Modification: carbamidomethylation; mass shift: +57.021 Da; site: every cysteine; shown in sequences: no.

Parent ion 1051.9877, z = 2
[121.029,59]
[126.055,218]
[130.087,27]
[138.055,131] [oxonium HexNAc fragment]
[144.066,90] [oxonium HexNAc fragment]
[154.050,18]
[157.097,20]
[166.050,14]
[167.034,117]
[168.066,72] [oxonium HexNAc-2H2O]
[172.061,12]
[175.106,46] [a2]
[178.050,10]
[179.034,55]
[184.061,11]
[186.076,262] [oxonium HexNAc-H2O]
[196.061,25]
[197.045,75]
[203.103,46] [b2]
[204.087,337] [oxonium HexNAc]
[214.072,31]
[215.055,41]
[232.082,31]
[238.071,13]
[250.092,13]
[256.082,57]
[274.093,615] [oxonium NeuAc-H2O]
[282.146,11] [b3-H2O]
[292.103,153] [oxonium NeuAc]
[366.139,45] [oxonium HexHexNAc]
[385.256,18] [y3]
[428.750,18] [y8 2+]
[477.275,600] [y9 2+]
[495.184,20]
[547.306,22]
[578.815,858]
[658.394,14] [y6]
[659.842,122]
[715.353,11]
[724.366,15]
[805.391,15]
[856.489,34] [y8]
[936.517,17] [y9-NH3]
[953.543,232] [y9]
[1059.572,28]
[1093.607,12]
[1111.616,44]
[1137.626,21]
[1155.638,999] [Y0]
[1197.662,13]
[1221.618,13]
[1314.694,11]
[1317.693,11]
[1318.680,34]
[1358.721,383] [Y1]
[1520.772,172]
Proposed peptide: TTPPTTATPIR with O-linked sugar of composition HexNAc1Hex1NeuAc2 (+947.323 Da) (unlocalised), probability 90%
Precursor neutral mass: 2101.961 Da

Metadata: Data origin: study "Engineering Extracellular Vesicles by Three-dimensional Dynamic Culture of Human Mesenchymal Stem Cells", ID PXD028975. Sample from Homo sapiens. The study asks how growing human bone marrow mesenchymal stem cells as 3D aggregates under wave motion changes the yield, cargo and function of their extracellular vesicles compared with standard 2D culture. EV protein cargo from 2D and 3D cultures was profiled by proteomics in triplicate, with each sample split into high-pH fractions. Sample details: strain: primary bone marrow mesenchymal stem cells; material: extracellular vesicles from conditioned medium; treatment: 3D dynamic aggregate culture; medium: alpha-MEM with 10% EV-depleted fetal bovine serum; extract: PEG precipitation, S-trap digest, high pH reversed-phase fractionation. Cleavage enzyme: trypsin. Analysis was carried out on Q Exactive HF.